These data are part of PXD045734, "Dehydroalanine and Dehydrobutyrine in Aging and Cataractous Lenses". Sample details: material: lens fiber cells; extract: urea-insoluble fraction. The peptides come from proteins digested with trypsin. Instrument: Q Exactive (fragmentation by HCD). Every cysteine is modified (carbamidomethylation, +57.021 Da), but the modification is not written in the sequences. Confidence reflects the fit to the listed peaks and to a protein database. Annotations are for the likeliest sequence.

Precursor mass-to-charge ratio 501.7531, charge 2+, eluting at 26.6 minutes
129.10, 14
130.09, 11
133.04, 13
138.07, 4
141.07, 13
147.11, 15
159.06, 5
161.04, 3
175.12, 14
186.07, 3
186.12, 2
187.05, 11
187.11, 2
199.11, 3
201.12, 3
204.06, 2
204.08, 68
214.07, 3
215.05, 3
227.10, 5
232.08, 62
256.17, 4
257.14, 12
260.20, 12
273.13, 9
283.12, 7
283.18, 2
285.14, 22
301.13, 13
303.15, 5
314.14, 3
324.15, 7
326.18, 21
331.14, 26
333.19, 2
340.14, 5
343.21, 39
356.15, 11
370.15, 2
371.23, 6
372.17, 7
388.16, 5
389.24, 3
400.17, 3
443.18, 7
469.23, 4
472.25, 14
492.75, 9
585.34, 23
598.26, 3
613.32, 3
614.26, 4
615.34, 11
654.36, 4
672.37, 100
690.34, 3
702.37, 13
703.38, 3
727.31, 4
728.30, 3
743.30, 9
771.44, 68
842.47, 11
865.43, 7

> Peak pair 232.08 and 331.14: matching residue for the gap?
The distance between the peaks is 99.06, which fits the residue mass of valine (V), 99.07.

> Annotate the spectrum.
y6 (672.37), a2 (204.08), y7 (771.44), b2 (232.08), y3 (343.21), b3 (331.14), y5 (585.34), y3-NH3 (326.18), y4 (472.25), y1 (175.12), a1 (133.04), y8 (842.47), precursor-H2O^2+ (492.75), internal AVSL (371.23), a3 (303.15), internal EP (227.10), y6-H2O (654.36), internal SL (201.12), internal EP-CO (199.11), b4-H2O (400.17), b2-H2O (214.07), internal VS (187.11)

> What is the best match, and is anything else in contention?
CAVSLEPAR
Probability: 90%

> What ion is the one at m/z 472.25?
The peak at m/z 472.25 comes from y4, that is, the last 4 residues (EPAR), charge 1+.

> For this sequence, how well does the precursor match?
The error is -4.8 ppm, given a calculated m/z of 501.7555.

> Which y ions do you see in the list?
y1, y3, y4, y5, y6, y7 and y8.